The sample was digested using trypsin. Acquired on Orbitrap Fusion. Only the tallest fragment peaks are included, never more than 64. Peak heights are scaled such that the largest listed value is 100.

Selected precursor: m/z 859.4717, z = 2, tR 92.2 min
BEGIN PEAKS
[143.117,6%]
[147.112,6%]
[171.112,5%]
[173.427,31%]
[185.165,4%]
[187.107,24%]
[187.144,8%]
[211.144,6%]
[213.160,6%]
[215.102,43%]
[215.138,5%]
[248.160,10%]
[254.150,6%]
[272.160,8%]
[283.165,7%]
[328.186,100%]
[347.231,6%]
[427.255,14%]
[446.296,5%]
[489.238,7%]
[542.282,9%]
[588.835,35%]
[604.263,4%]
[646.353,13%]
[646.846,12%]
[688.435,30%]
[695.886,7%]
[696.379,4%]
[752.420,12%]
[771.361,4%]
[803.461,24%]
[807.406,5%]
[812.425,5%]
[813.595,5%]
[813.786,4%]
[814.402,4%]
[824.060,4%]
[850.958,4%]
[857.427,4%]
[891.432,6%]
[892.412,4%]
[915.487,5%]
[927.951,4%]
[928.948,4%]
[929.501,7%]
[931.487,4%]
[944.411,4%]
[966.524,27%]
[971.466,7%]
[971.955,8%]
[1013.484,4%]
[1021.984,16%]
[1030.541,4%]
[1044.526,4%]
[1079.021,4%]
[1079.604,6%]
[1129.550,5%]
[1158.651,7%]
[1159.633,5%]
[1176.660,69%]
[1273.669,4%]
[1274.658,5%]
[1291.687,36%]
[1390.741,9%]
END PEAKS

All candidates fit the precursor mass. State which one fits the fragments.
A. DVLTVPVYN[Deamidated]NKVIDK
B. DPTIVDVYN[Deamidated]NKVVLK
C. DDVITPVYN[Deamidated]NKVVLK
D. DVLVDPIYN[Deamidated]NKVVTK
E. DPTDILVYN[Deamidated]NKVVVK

DVLVDPIYN[Deamidated]NKVVTK, labeled D. For the b and y ions, the match counts are 6 for A, 1 for B, 1 for C, 19 for D and 1 for E.

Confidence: 98%
Fragment assignments:
y1	147.112
VL-CO internal	185.165
a2	187.107
PI internal	211.144
VL internal	213.160
b2	215.102
y2	248.160
b3	328.186
y3	347.231
b4	427.255
y4	446.296
DPIY internal	489.238
b5	542.282
y10 2+	588.835
y11 2+	646.353
y6	688.435
y12 2+	695.886
b7	752.420
y7	803.461
precursor-NH3 2+	850.958
b8	915.487
y8	966.524
b9-NH3	1013.484
y9	1079.604
y10-H2O	1158.651
y10-NH3	1159.633
y10	1176.660
y11-H2O	1273.669
y11-NH3	1274.658
y11	1291.687